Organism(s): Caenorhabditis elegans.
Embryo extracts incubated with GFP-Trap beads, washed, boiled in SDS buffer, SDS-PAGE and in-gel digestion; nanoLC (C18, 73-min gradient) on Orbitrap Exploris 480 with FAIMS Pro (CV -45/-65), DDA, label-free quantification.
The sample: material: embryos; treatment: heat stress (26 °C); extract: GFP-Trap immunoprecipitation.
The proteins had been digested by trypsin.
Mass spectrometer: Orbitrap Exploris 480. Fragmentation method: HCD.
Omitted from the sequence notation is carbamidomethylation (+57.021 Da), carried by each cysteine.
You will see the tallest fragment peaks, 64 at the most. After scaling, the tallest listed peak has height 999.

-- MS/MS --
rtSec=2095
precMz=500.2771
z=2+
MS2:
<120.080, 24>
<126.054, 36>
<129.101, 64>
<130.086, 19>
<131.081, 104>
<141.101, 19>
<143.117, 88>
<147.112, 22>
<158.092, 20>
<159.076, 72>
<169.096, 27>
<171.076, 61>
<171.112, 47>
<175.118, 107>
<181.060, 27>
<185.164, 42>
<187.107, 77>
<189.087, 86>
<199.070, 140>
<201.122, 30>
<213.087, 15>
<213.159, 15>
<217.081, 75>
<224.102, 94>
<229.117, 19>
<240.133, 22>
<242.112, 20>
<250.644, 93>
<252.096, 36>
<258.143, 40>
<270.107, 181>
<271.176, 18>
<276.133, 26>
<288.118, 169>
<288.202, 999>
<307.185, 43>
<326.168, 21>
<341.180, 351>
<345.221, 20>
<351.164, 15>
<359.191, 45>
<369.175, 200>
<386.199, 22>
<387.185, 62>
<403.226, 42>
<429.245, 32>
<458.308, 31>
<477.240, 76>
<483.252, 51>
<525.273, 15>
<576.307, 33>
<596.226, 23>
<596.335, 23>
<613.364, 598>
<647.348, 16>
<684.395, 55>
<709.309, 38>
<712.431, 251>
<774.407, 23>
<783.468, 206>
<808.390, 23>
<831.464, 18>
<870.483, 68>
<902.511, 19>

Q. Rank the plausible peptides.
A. ESAVLPDIR
Confidence: 0.99
Alternative assignments: none close

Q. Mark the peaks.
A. {"internal SA-CO": 131.081, "internal AV-CO": 143.117, "y1-NH3": 158.092, "internal SA": 159.076, "internal AV": 171.112, "y1": 175.118, "internal VL-CO": 185.164, "a2": 189.087, "b2-H2O": 199.070, "internal DI-CO": 201.122, "internal PD": 213.087, "internal VL": 213.159, "b2": 217.081, "internal DI": 229.117, "internal SAV-H2O": 240.133, "y4(2+)": 250.644, "internal SAV": 258.143, "b3-H2O": 270.107, "y2-NH3": 271.176, "b3": 288.118, "y2": 288.202, "y5(2+)": 307.185, "internal LPD": 326.168, "a4": 359.191, "b4-H2O": 369.175, "y3-NH3": 386.199, "b4": 387.185, "y3": 403.226, "y4-NH3": 483.252, "y5-NH3": 596.335, "y5": 613.364, "y6": 712.431, "y7": 783.468}